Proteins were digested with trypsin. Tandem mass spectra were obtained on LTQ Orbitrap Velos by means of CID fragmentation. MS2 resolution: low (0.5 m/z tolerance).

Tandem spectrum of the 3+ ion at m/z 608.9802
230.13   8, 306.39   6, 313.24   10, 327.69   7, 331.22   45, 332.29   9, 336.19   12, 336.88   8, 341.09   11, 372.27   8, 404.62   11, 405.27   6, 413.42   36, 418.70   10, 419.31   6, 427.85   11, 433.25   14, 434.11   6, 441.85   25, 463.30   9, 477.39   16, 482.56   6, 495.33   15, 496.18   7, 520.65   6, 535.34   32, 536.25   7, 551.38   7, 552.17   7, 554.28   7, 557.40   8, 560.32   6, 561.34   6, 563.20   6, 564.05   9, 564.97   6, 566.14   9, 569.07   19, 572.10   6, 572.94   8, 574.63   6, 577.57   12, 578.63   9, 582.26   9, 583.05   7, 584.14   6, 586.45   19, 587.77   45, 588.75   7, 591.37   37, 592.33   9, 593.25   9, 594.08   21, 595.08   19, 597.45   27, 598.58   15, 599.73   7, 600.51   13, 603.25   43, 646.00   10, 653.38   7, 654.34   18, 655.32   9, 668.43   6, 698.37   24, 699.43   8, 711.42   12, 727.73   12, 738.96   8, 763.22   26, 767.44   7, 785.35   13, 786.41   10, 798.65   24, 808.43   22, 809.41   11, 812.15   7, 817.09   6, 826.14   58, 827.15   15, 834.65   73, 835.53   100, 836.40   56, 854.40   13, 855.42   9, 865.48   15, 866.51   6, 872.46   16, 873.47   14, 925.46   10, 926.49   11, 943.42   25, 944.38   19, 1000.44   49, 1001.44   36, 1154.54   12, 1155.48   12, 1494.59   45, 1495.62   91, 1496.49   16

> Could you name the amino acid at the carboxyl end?
Arginine, written R.

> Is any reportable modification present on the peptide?
Yes. On the peptide: a TMT 6/10/11-plex tag on the N-terminus.

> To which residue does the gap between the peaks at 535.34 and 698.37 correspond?
Between the peaks lies a gap of 163.03, matching tyrosine (Y), for which the residue mass is 163.06.

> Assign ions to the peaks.
331.22 = y2+, 336.19 = y6++, 413.42 = y8++, 441.85 = y9++, 477.39 = y10++, 520.65 = y11++, 372.27 = b2+, 535.34 = b3+, 698.37 = b4+, 785.35 = b5+, 872.46 = b6+, 943.42 = b7+, 1000.44 = b8+, 1154.54 = b10+, 1494.59 = b14+, 826.14 = b15++, 653.38 = y6-H2O+, 654.34 = y6-NH3+, 808.43 = y8-NH3+, 767.44 = b5-H2O+, 854.40 = b6-H2O+, 925.46 = b7-H2O+, 738.96 = b14-H2O++, 646.00 = y13++ or b12-H2O++, 603.25 = precursor-H2O+++, 536.25 = b3+ M+1, 655.32 = y6-NH3+ M+1, 699.43 = b4+ M+1, 809.41 = y8-NH3+ M+1, 855.42 = b6-H2O+ M+1, 944.38 = b7+ M+1, 1001.44 = b8+ M+1

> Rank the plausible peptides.
[+229.1629]-AAYYSSAGPGPGADRR (0.99)

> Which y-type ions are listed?
y2, y6, y8, y9, y10 and y11.

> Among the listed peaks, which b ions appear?
b2, b3, b4, b5, b6, b7, b8, b10, b14 and b15.